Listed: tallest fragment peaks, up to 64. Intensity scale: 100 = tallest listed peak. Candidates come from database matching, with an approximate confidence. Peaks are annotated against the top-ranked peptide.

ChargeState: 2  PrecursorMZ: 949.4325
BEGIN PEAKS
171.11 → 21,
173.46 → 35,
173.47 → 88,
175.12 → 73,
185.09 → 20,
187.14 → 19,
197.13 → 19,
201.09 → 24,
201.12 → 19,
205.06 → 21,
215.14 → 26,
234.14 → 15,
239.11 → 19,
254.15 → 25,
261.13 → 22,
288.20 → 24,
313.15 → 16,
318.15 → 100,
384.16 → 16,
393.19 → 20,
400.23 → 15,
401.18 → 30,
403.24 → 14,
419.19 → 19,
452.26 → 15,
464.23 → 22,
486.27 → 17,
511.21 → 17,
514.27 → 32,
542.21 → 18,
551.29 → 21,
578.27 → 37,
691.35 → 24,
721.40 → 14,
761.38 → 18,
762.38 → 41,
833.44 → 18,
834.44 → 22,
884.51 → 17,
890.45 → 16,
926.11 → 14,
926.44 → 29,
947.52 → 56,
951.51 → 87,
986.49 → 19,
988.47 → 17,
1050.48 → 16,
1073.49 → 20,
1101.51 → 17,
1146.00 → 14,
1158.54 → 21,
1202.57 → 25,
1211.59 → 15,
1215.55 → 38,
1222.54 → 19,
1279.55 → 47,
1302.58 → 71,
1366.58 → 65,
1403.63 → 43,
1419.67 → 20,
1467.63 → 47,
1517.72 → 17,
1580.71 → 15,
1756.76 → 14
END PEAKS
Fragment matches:
b2 171.11
y1 175.12
b3-CH4SO 254.15
b3 318.15
y3 393.19
y4-CH4SO 400.23
internal GM(ox)LT 419.19
y4 464.23
b5-H2O 514.27
y5 578.27
y6 691.35
y8 890.45
y9 1050.48
y10-CH4SO 1101.51
y12-CH4SO 1215.55
y11 1222.54
y12 1279.55
b13-H2O 1302.58
y13 1366.58
y14-CH4SO 1403.63
y14 1467.63
y15 1580.71
Leading candidate: IGM(ox)LTSGGDC(cam)QALNAAM(ox)R
Confidence in the match: 0.99
Other candidates: none found
Mods: oxidation on M3, carbamidomethylation on C10 and oxidation on M17 | Molecular formula: C74H128N24O28S3 | Precursor mass error: +0.7 ppm | Intensity explained: 44% | Measured neutral mass: 1896.850 Da

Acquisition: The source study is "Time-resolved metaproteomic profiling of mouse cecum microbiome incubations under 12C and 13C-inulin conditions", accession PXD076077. enzyme=trypsin. MS instrument: Orbitrap Fusion | fragmentation: HCD.